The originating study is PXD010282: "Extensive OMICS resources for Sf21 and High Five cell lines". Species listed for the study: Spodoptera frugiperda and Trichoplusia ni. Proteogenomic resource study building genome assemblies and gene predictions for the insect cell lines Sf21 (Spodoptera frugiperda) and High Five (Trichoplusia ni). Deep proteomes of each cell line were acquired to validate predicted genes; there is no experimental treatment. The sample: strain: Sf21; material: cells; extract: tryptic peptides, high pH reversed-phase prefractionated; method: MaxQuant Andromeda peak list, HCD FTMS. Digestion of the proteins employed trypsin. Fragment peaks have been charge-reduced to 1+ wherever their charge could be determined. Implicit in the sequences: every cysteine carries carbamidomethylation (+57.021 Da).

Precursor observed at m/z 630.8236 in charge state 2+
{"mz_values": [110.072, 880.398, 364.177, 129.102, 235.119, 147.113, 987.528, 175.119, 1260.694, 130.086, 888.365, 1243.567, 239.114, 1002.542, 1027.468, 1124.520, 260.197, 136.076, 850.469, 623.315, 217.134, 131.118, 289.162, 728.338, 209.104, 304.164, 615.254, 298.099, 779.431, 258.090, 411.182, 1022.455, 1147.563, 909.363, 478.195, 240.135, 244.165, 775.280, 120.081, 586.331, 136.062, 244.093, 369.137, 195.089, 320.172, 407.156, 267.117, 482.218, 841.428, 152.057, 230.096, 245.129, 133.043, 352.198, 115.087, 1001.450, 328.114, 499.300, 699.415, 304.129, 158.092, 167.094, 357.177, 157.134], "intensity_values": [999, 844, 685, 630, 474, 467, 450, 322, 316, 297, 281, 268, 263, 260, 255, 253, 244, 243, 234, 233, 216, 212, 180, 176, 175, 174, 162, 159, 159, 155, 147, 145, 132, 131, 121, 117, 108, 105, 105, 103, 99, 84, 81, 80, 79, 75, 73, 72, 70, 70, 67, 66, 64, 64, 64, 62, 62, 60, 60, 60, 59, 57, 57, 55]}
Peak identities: y1 147.113, y2 260.197, y6 779.431, y7 850.469, y8 987.528, y9 1147.563, b3 411.182, b4 482.218, b7 888.365, b8 1001.450, y1-H2O 129.102, y1-NH3 130.086, internal NEI 357.177, internal CHA 369.137, internal YNE 407.156, internal AYNE 478.195, imm(H) 110.072, imm(C(cam)) 133.043, imm(Y) 136.076
What it could be: {"ICHAYNEIIK": "99%"}
Modified residues: only the fixed ones
Monoisotopic mass: 1259.6332 Da
Mass error: -0.5 ppm
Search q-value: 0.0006
Precursor neutral mass: 1259.633 Da
Order taken from the database: Y5-E7